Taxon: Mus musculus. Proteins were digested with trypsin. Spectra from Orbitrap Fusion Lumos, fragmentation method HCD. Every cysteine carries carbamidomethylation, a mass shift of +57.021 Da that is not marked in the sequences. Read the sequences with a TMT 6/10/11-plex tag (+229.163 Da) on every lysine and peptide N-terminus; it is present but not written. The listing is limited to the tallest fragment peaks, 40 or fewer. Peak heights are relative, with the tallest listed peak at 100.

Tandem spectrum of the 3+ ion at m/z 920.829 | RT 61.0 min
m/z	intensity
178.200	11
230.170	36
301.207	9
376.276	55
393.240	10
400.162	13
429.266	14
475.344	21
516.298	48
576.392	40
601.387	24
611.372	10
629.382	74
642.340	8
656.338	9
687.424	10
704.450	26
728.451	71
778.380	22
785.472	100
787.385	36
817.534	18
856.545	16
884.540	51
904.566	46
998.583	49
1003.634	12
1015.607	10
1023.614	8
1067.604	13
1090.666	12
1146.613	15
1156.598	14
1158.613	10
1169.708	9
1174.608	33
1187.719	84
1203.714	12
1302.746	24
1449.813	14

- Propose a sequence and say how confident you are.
  #1 AGASIVGVNCH(ox)FDPSVSLQTVK (90%)

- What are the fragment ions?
  230.170 → cleaved tag
301.207 → b1
376.276 → y1
429.266 → b3
475.344 → y2
516.298 → b4
576.392 → y3
601.387 → a5
611.372 → b5-H2O
629.382 → b5
656.338 → b11++
687.424 → y4-NH3
704.450 → y4
728.451 → b6
778.380 → b13-H2O++
785.472 → b7
787.385 → b13++
817.534 → y5
856.545 → a8
884.540 → b8
904.566 → y6
998.583 → b9
1003.634 → y7
1090.666 → y8
1158.613 → b10
1169.708 → y9-H2O
1187.719 → y9
1302.746 → y10
1449.813 → y11

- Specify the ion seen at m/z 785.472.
  The peak at m/z 785.472 is the ion b7, which here means the first 7 residues (AGASIVG), charge 1+.

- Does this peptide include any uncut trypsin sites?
  None were missed.